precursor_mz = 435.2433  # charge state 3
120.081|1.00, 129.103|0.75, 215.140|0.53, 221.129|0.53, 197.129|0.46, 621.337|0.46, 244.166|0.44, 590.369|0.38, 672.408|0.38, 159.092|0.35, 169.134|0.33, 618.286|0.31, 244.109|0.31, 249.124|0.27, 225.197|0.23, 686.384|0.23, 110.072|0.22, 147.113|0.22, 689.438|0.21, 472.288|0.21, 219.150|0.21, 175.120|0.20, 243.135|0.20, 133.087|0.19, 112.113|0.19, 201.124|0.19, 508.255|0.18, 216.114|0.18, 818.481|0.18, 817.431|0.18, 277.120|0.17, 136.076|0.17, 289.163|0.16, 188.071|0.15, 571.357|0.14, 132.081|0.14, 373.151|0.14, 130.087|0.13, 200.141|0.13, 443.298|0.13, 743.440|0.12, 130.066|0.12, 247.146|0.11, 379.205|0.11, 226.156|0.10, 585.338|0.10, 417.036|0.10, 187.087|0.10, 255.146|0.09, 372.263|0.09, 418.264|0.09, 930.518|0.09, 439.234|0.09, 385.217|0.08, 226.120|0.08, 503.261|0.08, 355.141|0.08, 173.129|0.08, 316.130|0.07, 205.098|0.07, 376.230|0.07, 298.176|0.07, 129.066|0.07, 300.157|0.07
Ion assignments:
- 120.081: imm F
- 129.103: y1-H2O
- 215.140: a2
- 244.166: y2
- 590.369: y5
- 672.408: y6-NH3
- 159.092: imm W
- 147.113: y1
- 689.438: y6
- 243.135: b2
- 818.481: y7
- 373.151: int. EGW
- 130.087: y1-NH3
- 443.298: y4
- 226.156: y2-H2O
- 372.263: y3
- 355.141: int. EGW-H2O
- 300.157: b3
Best match: LEGWEVFAKPK
How sure: 99%
Competing matches: none
Modified residues: none
Chemical formula: C63H94N14O16
Calculated monoisotopic mass: 1302.6972 Da
Precursor mass error: +8.3 ppm
Taxon: Homo sapiens
Precursor neutral mass: 1302.708 Da
Order not shown by the fragments: L1-E2
Likely interfering peptide: VFELMTSLHTK, charge 3, m/z 435.90; its peaks: b2 247.146, y5 585.338, y6 686.384, y7 817.431, y8 930.518

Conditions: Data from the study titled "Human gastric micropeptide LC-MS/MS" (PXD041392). In terms of species, the sample is from Homo sapiens. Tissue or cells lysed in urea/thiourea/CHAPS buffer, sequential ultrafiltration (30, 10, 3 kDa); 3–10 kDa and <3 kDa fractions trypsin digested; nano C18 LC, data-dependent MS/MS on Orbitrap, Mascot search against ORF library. Proteins were proteolysed with trypsin. Setup: Orbitrap Fusion Lumos, HCD.